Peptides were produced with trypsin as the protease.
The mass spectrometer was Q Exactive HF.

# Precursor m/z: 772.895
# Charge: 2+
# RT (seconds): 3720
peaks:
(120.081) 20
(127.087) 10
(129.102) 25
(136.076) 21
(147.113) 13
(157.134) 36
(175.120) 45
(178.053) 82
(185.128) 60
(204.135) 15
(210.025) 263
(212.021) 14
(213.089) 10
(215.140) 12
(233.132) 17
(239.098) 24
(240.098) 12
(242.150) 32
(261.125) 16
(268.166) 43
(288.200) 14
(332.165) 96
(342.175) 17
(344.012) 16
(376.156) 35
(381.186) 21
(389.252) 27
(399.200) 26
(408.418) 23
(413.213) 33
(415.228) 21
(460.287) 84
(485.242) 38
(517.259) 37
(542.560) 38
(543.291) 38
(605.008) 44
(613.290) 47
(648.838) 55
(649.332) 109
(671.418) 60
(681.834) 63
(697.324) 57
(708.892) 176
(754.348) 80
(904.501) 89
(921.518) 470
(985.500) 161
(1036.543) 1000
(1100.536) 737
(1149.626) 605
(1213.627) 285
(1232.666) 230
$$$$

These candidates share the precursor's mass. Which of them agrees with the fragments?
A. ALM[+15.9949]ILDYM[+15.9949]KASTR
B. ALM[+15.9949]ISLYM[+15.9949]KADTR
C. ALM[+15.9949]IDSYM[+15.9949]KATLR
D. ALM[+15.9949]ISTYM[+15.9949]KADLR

Result: C, ALM[+15.9949]IDSYM[+15.9949]KATLR.

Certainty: 99%
Annotation:
- y1, 175.120
- y2, 288.200
- y3, 389.252
- y4, 460.287
- y8, 985.500
- y9, 1100.536
- y10, 1213.627
- b2, 185.128
- b3, 332.165
- y6-CH4SO, 671.418
- y8-CH4SO, 921.518
- y9-CH4SO, 1036.543
- y10-CH4SO, 1149.626
- b3-CH4SO, 268.166
- a2, 157.134
- M[+15.9949]ID internal, 376.156
- imm Y, 136.076